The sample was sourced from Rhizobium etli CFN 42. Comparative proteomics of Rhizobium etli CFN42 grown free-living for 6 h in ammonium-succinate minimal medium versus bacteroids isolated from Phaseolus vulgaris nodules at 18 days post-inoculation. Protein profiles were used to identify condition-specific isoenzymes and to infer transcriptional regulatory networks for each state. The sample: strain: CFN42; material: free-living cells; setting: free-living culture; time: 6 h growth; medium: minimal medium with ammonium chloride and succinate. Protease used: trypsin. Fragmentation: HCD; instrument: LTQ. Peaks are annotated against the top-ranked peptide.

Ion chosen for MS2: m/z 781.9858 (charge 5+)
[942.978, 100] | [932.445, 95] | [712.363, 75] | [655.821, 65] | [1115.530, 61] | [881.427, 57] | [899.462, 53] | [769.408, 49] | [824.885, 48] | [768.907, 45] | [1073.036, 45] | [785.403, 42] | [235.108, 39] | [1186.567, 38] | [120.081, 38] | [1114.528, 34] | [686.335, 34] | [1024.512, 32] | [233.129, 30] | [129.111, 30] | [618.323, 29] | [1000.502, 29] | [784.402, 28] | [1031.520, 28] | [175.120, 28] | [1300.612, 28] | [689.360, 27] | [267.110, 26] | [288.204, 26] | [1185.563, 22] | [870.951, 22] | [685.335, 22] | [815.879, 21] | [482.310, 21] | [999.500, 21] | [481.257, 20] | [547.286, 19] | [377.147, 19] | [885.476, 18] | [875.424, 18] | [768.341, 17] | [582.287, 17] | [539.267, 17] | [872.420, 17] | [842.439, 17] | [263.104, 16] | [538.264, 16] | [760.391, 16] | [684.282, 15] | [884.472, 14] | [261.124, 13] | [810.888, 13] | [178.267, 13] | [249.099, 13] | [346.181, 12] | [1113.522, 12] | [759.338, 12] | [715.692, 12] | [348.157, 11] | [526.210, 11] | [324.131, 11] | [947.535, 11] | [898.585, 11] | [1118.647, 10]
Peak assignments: y1 at 175.120, y2 at 288.204, y4 at 482.310, y7²⁺ at 481.257, y9²⁺ at 582.287, y10²⁺ at 655.821, y11²⁺ at 712.363, y12²⁺ at 768.907, y13²⁺ at 842.439, y14²⁺ at 870.951, y15²⁺ at 899.462, y16²⁺ at 942.978, y17²⁺ at 1024.512, y18²⁺ at 1073.036, y18³⁺ at 715.692, b2 at 267.110, b3 at 324.131, b5 at 526.210, b7 at 684.282, b16²⁺ at 768.341, b17²⁺ at 824.885, b18²⁺ at 881.427, b24²⁺ at 1185.563, y12-NH3²⁺ at 760.391, b2-H2O at 249.099, b16-H2O²⁺ at 759.338, b17-H2O²⁺ at 815.879, b18-H2O²⁺ at 872.420, PY-CO internal at 233.129, FS internal at 235.108, PY internal at 261.124, PYS internal at 348.157, F immonium at 120.081, y12²⁺ iso1 at 769.408
Candidate: EHGMASAMN(+0.98)GIALHGGLIPYSGGFLIFSDYC(+57.02)RPPIR
P(correct): 85%
Monoisotopic mass: 3904.8851 Da | Precursor mass error: +1.9 ppm | Bonds covered: 20 of 35 | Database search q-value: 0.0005 | From protein: Transketolase (tkt, Q2K4I5) | Observed mass: 3904.893 Da